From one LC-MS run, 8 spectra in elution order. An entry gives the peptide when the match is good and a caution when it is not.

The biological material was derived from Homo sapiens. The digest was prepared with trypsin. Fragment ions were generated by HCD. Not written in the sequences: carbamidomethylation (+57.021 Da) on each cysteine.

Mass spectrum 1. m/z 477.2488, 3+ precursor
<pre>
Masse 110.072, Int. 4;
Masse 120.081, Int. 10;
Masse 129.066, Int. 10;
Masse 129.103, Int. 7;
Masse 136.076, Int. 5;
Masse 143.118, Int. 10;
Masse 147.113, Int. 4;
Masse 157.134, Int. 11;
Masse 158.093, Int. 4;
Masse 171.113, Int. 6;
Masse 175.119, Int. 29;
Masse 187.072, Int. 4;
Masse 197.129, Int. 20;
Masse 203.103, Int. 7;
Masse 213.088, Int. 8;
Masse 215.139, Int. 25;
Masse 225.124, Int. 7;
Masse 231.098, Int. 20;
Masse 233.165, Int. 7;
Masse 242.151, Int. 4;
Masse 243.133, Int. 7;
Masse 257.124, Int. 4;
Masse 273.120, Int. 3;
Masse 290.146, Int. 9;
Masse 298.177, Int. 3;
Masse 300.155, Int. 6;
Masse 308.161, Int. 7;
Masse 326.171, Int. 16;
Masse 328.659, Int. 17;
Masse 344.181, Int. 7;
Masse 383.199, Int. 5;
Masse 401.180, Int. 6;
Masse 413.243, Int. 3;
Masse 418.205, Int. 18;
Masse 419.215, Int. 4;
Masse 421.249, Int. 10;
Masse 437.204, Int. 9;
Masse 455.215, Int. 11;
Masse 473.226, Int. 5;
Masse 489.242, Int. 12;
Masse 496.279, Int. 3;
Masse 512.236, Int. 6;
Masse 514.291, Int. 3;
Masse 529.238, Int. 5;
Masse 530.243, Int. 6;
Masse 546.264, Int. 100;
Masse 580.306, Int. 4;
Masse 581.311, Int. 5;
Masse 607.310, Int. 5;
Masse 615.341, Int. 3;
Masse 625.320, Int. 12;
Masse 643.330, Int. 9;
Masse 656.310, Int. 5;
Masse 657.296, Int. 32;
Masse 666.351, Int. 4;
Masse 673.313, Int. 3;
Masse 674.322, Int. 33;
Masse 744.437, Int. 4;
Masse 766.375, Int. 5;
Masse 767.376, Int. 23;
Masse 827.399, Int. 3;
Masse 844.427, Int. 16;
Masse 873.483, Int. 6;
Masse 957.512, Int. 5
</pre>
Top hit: EITEIGLQGAQDR
Certainty: 0.99
Molecular formula: C59H100N18O23; Protein match: Polyunsaturated fatty acid lipoxygenase ALOX15 (ALOX15, P16050); Position in protein: 501-513; Species: Homo sapiens; Stretches of unproven order: E1-I2
Peaks accounted for:
m/z 129.066: int. GA
m/z 143.118: int. IG-CO
m/z 158.093: y1-NH3
m/z 171.113: int. IG
m/z 175.119: y1
m/z 203.103: int. TE-CO
m/z 213.088: int. TE-H2O
m/z 215.139: a2
m/z 225.124: b2-H2O
m/z 231.098: int. TE
m/z 242.151: int. LQ
m/z 243.133: b2
m/z 257.124: int. QGA
m/z 273.120: y2-NH3
m/z 290.146: y2
m/z 300.155: int. EIG
m/z 326.171: b3-H2O
m/z 328.659: y6-H2O^2
m/z 344.181: b3
m/z 401.180: y3-NH3
m/z 413.243: int. EIGL
m/z 418.205: y3
m/z 455.215: b4-H2O
m/z 473.226: b4
m/z 489.242: y4
m/z 529.238: y5-NH3
m/z 546.264: y5
m/z 625.320: b6-H2O
m/z 643.330: b6
m/z 656.310: y6-H2O
m/z 657.296: y6-NH3
m/z 674.322: y6
m/z 827.399: y8-NH3
m/z 844.427: y8
m/z 957.512: y9

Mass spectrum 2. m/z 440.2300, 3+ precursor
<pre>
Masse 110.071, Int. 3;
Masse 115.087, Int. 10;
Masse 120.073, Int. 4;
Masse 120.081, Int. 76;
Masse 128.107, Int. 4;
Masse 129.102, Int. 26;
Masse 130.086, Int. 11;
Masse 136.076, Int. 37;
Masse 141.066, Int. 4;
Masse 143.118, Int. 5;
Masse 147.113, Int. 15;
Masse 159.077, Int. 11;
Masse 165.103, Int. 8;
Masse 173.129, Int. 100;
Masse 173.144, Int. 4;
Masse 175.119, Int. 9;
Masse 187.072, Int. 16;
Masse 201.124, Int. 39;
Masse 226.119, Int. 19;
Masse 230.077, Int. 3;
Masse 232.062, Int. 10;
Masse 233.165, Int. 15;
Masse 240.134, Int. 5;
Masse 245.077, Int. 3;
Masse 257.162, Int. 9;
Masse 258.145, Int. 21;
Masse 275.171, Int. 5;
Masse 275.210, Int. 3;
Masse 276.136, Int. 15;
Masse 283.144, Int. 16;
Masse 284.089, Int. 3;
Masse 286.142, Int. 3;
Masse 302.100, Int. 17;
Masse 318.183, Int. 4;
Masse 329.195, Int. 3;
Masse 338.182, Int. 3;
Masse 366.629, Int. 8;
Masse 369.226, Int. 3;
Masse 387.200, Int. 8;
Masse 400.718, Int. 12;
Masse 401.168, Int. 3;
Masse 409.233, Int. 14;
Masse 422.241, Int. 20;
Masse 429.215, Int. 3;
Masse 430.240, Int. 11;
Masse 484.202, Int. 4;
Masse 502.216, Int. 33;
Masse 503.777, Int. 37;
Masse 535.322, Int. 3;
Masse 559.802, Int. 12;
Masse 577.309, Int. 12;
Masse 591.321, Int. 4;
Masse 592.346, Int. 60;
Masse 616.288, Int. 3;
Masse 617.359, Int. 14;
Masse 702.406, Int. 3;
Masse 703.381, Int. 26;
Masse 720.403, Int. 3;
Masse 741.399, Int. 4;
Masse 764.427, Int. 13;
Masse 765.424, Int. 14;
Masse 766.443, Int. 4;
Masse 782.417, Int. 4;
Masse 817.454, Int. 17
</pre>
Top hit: TVGEDPQGLFQK
Certainty: 0.90
Molecular formula: C58H91N15O20; Protein match: Polyunsaturated fatty acid lipoxygenase ALOX15 (ALOX15, P16050); Position in protein: 115-126; Species: Homo sapiens; Stretches of unproven order: T1-V2, E4-D5
Peaks accounted for:
m/z 120.081: imm(F)
m/z 129.102: y1-H2O
m/z 130.086: y1-NH3
m/z 147.113: y1
m/z 159.077: int. GE-CO
m/z 173.129: a2
m/z 187.072: int. GE
m/z 201.124: b2
m/z 226.119: int. PQ
m/z 240.134: b3-H2O
m/z 245.077: int. ED
m/z 257.162: y2-H2O
m/z 258.145: b3
m/z 275.171: y2
m/z 276.136: int. FQ
m/z 284.089: int. GED-H2O
m/z 286.142: int. VGE
m/z 302.100: int. GED
m/z 318.183: int. GLF
m/z 400.718: y7-NH3^2
m/z 401.168: int. VGED
m/z 409.233: y7^2
m/z 422.241: y3
m/z 484.202: b5-H2O
m/z 502.216: b5
m/z 535.322: y4
m/z 592.346: y5
m/z 703.381: y6-NH3
m/z 720.403: y6
m/z 817.454: y7

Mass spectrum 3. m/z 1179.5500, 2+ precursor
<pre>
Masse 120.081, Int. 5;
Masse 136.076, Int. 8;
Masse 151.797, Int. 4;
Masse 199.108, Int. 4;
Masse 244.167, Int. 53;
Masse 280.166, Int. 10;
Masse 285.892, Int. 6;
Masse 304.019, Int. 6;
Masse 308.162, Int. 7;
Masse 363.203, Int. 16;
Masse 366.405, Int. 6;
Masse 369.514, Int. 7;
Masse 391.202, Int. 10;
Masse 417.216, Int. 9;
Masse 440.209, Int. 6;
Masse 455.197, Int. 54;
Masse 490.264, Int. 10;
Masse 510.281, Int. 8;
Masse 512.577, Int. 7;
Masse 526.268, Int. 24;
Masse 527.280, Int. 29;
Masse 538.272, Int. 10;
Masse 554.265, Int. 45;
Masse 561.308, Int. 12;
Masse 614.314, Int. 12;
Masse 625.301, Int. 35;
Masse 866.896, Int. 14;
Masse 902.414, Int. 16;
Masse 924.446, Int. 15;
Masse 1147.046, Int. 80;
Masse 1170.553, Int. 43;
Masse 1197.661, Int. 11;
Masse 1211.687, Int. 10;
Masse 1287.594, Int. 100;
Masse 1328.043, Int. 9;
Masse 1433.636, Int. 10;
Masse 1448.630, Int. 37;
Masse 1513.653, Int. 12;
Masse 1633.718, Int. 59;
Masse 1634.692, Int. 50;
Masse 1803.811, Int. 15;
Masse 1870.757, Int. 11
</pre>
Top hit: QPVMVAVGQHEEEYFSGPEPK
Certainty: 0.90
Molecular formula: C105H156N26O34S; Protein match: Polyunsaturated fatty acid lipoxygenase ALOX15 (ALOX15, P16050); Position in protein: 600-620; Species: Homo sapiens; Stretches of unproven order: Q1-V5, G8-Q9, H10-E13, Y14-F15, G17-E19, P20-K21
Peaks accounted for:
m/z 120.081: imm(F)
m/z 136.076: imm(Y)
m/z 244.167: y2
m/z 308.162: b3-NH3
m/z 527.280: y5
m/z 538.272: b5-NH3
m/z 614.314: y6
m/z 866.896: y15^2
m/z 902.414: y16^2
m/z 924.446: y8
m/z 1170.553: precursor-H2O^2
m/z 1448.630: y12
m/z 1633.718: y14
m/z 1803.811: y16

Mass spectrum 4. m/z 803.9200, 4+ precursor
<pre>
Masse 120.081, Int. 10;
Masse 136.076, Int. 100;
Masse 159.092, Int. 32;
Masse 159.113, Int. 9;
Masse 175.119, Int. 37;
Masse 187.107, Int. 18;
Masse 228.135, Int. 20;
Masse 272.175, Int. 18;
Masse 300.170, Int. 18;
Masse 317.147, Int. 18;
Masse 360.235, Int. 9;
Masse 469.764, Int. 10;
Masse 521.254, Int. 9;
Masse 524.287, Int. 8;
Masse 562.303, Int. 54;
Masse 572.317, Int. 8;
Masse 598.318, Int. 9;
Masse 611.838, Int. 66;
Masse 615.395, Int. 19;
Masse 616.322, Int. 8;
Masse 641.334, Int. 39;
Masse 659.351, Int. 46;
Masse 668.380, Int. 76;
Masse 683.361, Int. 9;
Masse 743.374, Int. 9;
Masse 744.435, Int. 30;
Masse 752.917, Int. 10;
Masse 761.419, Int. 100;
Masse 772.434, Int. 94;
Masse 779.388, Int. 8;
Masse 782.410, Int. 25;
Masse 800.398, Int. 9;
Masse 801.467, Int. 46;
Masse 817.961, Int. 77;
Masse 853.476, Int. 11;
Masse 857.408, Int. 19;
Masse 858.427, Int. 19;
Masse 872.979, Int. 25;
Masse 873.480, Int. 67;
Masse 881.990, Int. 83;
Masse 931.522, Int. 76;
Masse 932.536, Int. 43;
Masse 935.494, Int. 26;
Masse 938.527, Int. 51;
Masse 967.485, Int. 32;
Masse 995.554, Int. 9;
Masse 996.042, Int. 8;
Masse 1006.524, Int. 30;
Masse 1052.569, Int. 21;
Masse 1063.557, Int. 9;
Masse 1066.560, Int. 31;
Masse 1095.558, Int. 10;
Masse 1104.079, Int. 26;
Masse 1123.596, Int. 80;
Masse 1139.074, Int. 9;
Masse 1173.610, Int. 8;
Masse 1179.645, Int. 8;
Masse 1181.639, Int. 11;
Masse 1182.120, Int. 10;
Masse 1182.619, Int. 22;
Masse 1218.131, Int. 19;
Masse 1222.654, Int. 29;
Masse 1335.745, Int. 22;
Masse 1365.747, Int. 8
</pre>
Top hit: VSTGASLYAGSN(deam)NQVQLWLVGQHGEAALGKR
Certainty: 0.45
Also possible: VSTGASLYAGSNNQVQLWLVGQHGEAALGKR as its M+1 isotope, probability 0.45; VSTGASLYAGSNN(deam)QVQLWLVGQHGEAALGKR, probability 0.05
Protein match: Polyunsaturated fatty acid lipoxygenase ALOX15 (ALOX15, P16050); Position in protein: 8-38; Species: Homo sapiens
Peaks accounted for (best match):
m/z 136.076: imm(Y)
m/z 159.092: imm(W)
m/z 159.113: a2
m/z 175.119: y1
m/z 187.107: b2
m/z 228.135: int. QV
m/z 272.175: int. LW-CO
m/z 300.170: int. LW
m/z 317.147: int. STGA
m/z 360.235: y3
m/z 469.764: y9^2
m/z 562.303: y11^2
m/z 598.318: b7-H2O
m/z 611.838: y12^2
m/z 615.395: y6
m/z 616.322: b7
m/z 668.380: y13^2
m/z 744.435: y7
m/z 752.917: y14-NH3^2
m/z 761.419: y14^2
m/z 779.388: b8
m/z 801.467: y8
m/z 817.961: y15^2
m/z 872.979: y16-H2O^2
m/z 873.480: y16-NH3^2
m/z 881.990: y16^2
m/z 931.522: y17^2
m/z 938.527: y9
m/z 995.554: y18^2
m/z 1052.569: y19^2
m/z 1066.560: y10
m/z 1123.596: y11
m/z 1173.610: y22-NH3^2
m/z 1182.120: y22^2
m/z 1182.619: y22^2 M+1
m/z 1222.654: y12
m/z 1335.745: y13

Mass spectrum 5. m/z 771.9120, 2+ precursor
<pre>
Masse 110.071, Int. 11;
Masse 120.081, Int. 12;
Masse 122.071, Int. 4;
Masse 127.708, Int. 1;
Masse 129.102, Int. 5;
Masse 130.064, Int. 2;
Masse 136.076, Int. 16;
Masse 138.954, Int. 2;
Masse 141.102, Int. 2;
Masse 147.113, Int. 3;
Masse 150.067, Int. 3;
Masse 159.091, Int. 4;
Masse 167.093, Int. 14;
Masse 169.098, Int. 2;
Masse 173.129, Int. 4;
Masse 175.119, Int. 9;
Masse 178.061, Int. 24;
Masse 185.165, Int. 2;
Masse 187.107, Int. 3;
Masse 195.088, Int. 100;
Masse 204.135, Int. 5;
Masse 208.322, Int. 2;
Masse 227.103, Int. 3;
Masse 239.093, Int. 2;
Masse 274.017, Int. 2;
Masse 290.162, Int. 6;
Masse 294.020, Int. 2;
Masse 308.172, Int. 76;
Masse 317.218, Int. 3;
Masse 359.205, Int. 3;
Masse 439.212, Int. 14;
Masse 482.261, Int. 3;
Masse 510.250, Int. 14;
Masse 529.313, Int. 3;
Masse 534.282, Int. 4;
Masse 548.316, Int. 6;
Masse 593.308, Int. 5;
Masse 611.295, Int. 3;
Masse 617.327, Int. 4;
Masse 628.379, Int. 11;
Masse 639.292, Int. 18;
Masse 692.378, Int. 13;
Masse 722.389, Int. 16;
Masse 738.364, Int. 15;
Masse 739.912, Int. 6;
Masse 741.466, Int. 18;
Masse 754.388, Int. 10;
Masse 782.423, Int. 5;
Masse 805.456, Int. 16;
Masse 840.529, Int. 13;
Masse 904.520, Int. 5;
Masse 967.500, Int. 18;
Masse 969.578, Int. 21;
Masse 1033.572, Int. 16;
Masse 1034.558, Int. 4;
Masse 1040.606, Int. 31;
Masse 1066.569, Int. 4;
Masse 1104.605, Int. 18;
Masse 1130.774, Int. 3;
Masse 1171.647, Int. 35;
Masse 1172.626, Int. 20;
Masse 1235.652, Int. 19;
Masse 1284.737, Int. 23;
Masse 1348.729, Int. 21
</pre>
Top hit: GHLMAEVIVVATM(ox)R
Certainty: 0.99
Molecular formula: C66H115N19O19S2; Protein match: Polyunsaturated fatty acid lipoxygenase ALOX15 (ALOX15, P16050); Position in protein: 364-377; Species: Homo sapiens; Stretches of unproven order: G1-H2, V10-M13
Peaks accounted for:
m/z 110.071: imm(H)
m/z 167.093: a2
m/z 175.119: y1
m/z 195.088: b2
m/z 290.162: b3-H2O
m/z 308.172: b3
m/z 359.205: y3-CH4SO
m/z 439.212: b4
m/z 510.250: b5
m/z 529.313: y5-CH4SO
m/z 593.308: y5
m/z 611.295: a6
m/z 628.379: y6-CH4SO
m/z 639.292: b6
m/z 692.378: y6
m/z 738.364: b7
m/z 739.912: precursor-CH4SO^2
m/z 741.466: y7-CH4SO
m/z 805.456: y7
m/z 840.529: y8-CH4SO
m/z 969.578: y9-CH4SO
m/z 1033.572: y9
m/z 1040.606: y10-CH4SO
m/z 1104.605: y10
m/z 1171.647: y11-CH4SO
m/z 1235.652: y11
m/z 1284.737: y12-CH4SO
m/z 1348.729: y12

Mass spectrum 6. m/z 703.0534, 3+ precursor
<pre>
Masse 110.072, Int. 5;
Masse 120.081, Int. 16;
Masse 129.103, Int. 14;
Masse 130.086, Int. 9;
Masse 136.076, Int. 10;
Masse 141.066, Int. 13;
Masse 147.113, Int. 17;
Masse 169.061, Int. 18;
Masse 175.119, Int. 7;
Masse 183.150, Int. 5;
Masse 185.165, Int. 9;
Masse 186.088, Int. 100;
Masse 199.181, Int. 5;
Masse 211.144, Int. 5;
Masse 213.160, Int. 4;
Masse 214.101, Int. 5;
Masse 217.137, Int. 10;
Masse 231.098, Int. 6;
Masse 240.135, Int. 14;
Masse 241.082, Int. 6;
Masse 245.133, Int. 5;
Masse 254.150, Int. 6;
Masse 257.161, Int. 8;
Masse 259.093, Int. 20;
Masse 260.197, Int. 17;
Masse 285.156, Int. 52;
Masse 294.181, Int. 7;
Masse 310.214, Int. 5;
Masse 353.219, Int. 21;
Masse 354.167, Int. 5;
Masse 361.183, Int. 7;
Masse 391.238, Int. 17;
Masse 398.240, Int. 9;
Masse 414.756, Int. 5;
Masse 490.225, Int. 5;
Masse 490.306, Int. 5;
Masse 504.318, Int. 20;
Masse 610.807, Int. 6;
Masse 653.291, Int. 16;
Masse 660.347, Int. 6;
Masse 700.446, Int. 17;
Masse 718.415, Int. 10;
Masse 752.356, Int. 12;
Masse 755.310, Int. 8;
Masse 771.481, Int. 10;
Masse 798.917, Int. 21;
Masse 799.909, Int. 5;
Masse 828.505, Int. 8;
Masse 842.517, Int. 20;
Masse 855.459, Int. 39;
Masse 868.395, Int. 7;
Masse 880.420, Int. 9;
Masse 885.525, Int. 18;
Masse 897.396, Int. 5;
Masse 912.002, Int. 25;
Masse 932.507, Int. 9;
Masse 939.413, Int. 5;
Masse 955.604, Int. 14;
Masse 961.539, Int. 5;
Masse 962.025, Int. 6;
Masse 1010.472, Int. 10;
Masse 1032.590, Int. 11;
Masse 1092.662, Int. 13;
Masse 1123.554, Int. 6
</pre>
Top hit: ANVILCSQ(deam)QHLAAPLVMLK
Certainty: 0.60
Also possible: ANVILCSQQ(deam)HLAAPLVMLK, probability 0.40
Positional isomers that this scan does not fully resolve.
Protein match: Polyunsaturated fatty acid lipoxygenase ALOX15 (ALOX15, P16050); Position in protein: 286-304; Species: Homo sapiens
Peaks accounted for (best match):
m/z 110.072: imm(H)
m/z 129.103: y1-H2O
m/z 130.086: y1-NH3
m/z 147.113: y1
m/z 169.061: b2-NH3
m/z 183.150: int. PL-CO
m/z 185.165: int. VI-CO
m/z 186.088: b2
m/z 211.144: int. PL
m/z 213.160: int. VI
m/z 217.137: int. ML-CO
m/z 240.135: int. AAP
m/z 245.133: int. ML
m/z 257.161: a3
m/z 260.197: y2
m/z 285.156: b3
m/z 310.214: int. PLV
m/z 353.219: int. LAAP
m/z 391.238: y3
m/z 398.240: b4
m/z 490.306: y4
m/z 700.446: y6
m/z 771.481: y7
m/z 798.917: y14^2
m/z 842.517: y8
m/z 855.459: y15^2
m/z 912.002: y16^2
m/z 955.604: y9
m/z 961.539: y17^2
m/z 1092.662: y10

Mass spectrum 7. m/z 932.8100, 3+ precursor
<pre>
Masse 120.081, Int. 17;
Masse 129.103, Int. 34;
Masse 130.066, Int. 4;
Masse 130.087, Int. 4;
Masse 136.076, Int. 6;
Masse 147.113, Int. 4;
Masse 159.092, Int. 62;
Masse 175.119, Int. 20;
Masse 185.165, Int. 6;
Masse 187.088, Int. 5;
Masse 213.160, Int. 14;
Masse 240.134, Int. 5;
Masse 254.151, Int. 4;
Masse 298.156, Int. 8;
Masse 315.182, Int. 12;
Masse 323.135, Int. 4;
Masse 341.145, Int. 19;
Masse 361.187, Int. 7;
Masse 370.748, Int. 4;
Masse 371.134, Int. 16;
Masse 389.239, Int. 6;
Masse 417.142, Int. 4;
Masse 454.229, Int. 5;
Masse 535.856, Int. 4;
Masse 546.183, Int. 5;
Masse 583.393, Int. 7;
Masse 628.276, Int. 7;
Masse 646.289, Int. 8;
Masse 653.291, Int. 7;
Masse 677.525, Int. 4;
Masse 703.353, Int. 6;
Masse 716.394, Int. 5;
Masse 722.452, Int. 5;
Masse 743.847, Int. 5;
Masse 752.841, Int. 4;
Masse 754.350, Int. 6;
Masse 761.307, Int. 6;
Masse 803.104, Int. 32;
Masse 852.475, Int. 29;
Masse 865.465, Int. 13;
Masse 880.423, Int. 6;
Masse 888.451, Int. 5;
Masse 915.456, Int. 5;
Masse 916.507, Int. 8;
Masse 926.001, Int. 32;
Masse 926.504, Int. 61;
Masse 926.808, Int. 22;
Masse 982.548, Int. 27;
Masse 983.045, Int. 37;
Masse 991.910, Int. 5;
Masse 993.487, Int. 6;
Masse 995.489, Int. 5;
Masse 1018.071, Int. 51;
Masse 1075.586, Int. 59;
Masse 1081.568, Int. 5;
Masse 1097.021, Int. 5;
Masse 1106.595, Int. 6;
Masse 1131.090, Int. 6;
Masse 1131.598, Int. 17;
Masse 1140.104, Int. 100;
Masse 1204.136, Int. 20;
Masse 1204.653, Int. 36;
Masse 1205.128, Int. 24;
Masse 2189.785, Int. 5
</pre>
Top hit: DSWKEDALFGYQFLNGANPVVLRR as its M+1 isotope
Certainty: 0.90
Molecular formula: C128H191N35O36; Protein match: Polyunsaturated fatty acid lipoxygenase ALOX15 (ALOX15, P16050); Position in protein: 220-243; Species: Homo sapiens; Stretches of unproven order: D1-W3, G10-R23
Peaks accounted for:
m/z 120.081: imm(F)
m/z 136.076: imm(Y)
m/z 159.092: imm(W)
m/z 175.119: y1
m/z 185.165: int. VL-CO
m/z 213.160: int. VL
m/z 315.182: int. WK
m/z 371.134: b3-H2O
m/z 628.276: b5-H2O
m/z 646.289: b5
m/z 761.307: b6
m/z 803.104: y21^3
m/z 852.475: y15^2
m/z 926.001: y16^2
m/z 926.504: y16^2 M+1
m/z 926.808: precursor-NH3^3
m/z 982.548: y17^2
m/z 983.045: y17^2 M+1
m/z 1018.071: y18^2
m/z 1075.586: y19^2
m/z 1131.090: y20-H2O^2
m/z 1131.598: y20-NH3^2
m/z 1140.104: y20^2
m/z 1204.136: y21^2

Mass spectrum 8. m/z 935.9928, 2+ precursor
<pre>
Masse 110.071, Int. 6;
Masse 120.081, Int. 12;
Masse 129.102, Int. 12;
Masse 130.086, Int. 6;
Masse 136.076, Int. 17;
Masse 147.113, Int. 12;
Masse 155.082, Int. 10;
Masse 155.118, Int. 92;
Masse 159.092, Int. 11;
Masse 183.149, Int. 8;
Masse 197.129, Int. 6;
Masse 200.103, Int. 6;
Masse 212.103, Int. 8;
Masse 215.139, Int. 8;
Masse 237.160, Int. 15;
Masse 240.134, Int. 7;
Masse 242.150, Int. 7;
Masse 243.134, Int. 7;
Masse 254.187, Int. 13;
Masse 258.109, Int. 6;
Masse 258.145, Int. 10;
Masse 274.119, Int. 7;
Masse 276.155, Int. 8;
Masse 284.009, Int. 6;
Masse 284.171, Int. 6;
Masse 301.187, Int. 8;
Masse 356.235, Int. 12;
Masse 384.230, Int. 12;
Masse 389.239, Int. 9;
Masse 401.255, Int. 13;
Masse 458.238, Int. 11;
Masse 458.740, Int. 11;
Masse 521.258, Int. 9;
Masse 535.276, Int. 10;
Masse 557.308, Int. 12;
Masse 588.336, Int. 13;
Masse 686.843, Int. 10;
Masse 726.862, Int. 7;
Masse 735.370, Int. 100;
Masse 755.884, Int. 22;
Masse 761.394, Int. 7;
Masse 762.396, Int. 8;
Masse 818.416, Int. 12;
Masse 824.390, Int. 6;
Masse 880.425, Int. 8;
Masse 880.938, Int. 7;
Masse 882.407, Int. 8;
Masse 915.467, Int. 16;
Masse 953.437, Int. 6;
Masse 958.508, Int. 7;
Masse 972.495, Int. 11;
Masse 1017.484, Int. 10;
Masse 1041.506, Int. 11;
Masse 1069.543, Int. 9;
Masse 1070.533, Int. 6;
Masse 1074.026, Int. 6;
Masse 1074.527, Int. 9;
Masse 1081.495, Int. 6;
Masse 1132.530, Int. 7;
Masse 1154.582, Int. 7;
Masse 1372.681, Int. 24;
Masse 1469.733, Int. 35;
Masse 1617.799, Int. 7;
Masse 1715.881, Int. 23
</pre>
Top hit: (ac)-LVFPPGMEELQAQLEK
Certainty: 0.90
Molecular formula: C85H135N19O26S; Protein match: Polyunsaturated fatty acid lipoxygenase ALOX15 (ALOX15, P16050); Position in protein: 251-266; Species: Homo sapiens; Stretches of unproven order: V2-F3, P5-Q11, A12-Q13
Peaks accounted for:
m/z 120.081: imm(F)
m/z 129.102: y1-H2O
m/z 130.086: y1-NH3
m/z 147.113: y1
m/z 237.160: b2-H2O
m/z 258.145: y2-H2O
m/z 276.155: y2
m/z 384.230: b3-H2O
m/z 389.239: y3
m/z 535.276: y9-H2O^2
m/z 588.336: y5
m/z 686.843: y12^2
m/z 726.862: y13-NH3^2
m/z 735.370: y13^2
m/z 1070.533: y9-NH3
m/z 1372.681: y12
m/z 1469.733: y13
m/z 1715.881: y15